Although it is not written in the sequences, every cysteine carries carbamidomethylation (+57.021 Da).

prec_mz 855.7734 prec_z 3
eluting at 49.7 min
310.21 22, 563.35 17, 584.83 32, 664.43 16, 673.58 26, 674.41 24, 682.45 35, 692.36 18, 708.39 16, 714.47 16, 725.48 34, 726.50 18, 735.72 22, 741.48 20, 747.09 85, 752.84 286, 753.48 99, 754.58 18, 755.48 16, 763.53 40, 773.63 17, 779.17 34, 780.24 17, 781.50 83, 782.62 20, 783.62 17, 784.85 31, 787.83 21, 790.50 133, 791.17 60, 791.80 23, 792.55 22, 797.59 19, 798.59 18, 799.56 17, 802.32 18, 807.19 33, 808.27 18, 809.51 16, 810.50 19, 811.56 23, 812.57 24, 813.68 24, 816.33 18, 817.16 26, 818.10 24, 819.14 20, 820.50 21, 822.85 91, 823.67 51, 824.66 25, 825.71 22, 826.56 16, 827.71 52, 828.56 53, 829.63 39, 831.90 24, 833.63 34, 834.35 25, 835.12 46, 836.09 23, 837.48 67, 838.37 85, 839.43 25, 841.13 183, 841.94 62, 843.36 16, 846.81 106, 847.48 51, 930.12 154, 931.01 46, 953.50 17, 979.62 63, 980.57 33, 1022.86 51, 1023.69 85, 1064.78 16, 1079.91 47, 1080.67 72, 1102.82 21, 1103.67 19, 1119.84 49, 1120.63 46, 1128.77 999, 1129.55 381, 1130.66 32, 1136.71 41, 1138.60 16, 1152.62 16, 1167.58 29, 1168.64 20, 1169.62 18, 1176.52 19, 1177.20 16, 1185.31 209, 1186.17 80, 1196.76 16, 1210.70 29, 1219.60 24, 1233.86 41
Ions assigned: 1128.77: y19^2 | 752.84: y19^3 | 1185.31: y20^2 | 930.12: y15^2 | 790.50: y20^3 | 822.85: y21^3 | 747.09: y19-H2O^3 or y19-NH3^3 | 837.48: b8-NH3 | 979.62: y16^2 | 1233.86: y21^2 | 1136.71: b20^2 | 1167.58: y9 | 310.21: b3
Possible identities: {"VPLPNSVFVNTTESCEVERLFK": "secure"}
PTMs: only the fixed ones | Elemental formula: C114H181N29O36S | Error: +1.5 ppm | Share of listed intensity explained: 41% | Bonds covered: 7 of 21 | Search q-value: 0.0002 | Neutral mass: 2564.298 Da

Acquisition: Experimental condition: run type: standard; material: synthetic tryptic peptide pool. MS2 spectra: CID, acquired on Orbitrap Fusion ETD. The fragment scans are low resolution (about ±0.5 m/z). Material: synthetic peptides.